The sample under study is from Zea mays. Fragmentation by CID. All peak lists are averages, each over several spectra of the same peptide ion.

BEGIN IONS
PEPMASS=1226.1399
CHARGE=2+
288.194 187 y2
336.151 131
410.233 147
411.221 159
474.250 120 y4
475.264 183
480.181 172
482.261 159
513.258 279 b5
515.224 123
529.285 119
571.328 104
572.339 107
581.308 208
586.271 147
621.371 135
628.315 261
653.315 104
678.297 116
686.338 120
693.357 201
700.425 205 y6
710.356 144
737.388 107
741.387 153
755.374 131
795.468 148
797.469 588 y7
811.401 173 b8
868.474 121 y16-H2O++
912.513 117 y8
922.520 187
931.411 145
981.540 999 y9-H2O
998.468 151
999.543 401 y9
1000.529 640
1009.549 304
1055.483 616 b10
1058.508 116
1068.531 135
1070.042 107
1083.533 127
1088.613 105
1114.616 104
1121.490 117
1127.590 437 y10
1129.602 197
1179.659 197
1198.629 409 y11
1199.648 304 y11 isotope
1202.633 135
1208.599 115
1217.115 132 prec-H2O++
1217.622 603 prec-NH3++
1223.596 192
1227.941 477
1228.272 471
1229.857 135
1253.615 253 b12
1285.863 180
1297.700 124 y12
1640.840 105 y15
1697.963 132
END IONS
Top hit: LAEAQNALEN[+0.9840]VVAQSDPLLDALR [0.95]
Modifications: deamidation on N10 | Molecular formula: C105H175N29O38 | Theoretical neutral mass: 2450.2653 Da | Backbone bonds with an ion: 12 of 22